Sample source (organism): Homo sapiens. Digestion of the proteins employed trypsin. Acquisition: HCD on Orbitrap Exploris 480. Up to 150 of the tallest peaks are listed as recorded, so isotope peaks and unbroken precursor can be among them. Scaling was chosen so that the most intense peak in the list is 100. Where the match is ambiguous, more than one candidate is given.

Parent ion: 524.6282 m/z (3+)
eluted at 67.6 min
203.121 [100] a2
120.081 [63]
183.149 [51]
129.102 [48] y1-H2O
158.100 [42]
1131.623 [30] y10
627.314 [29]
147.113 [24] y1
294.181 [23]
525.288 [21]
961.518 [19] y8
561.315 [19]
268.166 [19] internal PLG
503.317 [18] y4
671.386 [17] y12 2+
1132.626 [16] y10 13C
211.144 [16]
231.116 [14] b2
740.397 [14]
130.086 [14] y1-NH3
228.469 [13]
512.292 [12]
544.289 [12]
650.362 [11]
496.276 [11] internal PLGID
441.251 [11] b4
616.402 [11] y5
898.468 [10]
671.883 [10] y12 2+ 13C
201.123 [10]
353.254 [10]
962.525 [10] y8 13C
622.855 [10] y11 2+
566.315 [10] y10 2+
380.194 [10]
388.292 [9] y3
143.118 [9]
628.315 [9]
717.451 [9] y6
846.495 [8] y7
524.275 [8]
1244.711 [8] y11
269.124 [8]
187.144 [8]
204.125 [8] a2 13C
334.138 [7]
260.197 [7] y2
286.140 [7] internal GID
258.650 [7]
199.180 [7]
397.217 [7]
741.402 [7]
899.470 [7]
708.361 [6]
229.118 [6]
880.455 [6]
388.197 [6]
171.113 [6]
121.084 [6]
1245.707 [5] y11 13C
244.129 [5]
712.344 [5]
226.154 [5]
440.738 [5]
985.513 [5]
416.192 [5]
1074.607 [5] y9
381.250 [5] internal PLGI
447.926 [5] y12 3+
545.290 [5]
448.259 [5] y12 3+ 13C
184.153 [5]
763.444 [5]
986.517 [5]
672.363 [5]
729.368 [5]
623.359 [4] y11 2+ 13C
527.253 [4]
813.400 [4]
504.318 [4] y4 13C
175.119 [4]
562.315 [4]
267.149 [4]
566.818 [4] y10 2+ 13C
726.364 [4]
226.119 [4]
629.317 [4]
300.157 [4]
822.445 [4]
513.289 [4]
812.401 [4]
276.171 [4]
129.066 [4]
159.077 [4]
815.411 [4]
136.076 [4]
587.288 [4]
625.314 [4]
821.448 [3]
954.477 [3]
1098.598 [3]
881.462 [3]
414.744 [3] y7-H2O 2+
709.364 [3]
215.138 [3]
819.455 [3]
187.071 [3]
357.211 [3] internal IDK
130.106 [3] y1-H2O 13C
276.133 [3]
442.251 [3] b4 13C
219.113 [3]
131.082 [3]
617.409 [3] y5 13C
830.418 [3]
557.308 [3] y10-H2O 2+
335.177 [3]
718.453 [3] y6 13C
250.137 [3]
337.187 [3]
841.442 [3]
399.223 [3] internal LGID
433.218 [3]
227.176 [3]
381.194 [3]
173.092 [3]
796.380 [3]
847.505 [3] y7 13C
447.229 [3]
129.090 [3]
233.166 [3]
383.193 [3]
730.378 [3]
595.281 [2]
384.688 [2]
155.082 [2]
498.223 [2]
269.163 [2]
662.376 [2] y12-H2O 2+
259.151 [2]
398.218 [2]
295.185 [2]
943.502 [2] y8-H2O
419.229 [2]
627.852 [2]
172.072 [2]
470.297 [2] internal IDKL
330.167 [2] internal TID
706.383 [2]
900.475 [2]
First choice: MVPLGIDETIDKLK 0.99
Modifications: none | Error: -0.8 ppm | Share of listed intensity explained: 42% | Backbone bonds with an ion: 12 of 13 | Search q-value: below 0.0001 | Taxon: Homo sapiens | Observed mass: 1570.863 Da | Residues the ladder does not order: M1-V2
Apparently also in the isolation window: KPGNFQGTLDAFFK [z=3] - b2 226.154, y2 294.181, b4 397.217, b5 544.289, y5 627.314, b7 729.368, y6 740.397, b8 830.418, y7 841.442, y8 898.468